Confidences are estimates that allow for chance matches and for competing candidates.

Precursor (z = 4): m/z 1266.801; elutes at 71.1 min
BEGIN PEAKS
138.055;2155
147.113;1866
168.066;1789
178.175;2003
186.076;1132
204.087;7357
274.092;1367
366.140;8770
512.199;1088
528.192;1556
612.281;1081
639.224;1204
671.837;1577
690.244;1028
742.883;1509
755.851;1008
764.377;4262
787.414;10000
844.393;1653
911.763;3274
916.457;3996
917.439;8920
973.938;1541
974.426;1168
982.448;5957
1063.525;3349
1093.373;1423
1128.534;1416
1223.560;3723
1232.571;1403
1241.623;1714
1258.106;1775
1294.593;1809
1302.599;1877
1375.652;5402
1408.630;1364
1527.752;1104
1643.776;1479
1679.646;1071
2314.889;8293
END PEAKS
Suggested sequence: none found

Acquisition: Conditions of this sample: organism: Mus musculus; material: brain; treatment: hexosaminidase. Proteins were digested with trypsin. Precursors were fragmented using HCD; instrument: Orbitrap Fusion Lumos.